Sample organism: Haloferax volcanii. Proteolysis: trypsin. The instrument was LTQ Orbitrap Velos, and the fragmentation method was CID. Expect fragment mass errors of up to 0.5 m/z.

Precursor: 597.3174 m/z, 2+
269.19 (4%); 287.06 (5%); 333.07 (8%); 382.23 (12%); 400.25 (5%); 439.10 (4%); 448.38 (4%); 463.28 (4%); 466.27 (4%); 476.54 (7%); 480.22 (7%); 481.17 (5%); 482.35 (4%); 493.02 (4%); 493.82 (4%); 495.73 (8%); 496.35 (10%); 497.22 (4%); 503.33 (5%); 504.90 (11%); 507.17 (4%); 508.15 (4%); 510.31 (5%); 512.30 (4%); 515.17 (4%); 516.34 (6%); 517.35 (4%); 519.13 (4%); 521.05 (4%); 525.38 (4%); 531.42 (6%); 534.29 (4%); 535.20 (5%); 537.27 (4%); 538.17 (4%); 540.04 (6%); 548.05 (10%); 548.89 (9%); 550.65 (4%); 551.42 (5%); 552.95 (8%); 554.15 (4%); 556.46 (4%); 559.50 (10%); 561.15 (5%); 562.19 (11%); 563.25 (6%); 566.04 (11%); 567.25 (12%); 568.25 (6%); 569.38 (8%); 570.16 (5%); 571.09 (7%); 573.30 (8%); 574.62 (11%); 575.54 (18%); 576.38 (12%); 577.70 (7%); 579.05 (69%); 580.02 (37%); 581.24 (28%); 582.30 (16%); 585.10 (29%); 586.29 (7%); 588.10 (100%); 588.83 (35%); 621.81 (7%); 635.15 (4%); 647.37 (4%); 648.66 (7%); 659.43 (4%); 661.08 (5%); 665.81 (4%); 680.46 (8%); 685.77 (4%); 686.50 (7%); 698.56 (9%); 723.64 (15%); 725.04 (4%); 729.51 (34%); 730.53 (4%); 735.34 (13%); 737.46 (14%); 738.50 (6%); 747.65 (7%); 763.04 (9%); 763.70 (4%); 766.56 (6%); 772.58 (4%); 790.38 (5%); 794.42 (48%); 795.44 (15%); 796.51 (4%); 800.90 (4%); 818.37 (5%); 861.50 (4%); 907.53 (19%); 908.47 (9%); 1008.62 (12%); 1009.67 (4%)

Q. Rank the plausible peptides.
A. GQTIGGVTFTGR (99%)

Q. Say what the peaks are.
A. 269.19 b3-H2O+, 382.23 b4-H2O+, 400.25 b4+, 463.28 y4-NH3+, 480.22 y4+, 504.90 y10++, 588.10 parent-H2O++, 680.46 y6+, 737.46 y7+, 738.50 y7+ isotope, 794.42 y8+, 795.44 y8+ isotope, 861.50 b9+, 907.53 y9+, 908.47 y9+ isotope, 1008.62 y10+, 1009.67 y10+ isotope

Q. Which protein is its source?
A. Uncharacterized protein (FQA18_12900, A0A558G917), residues 91 to 102.

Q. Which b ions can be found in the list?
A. b4 and b9.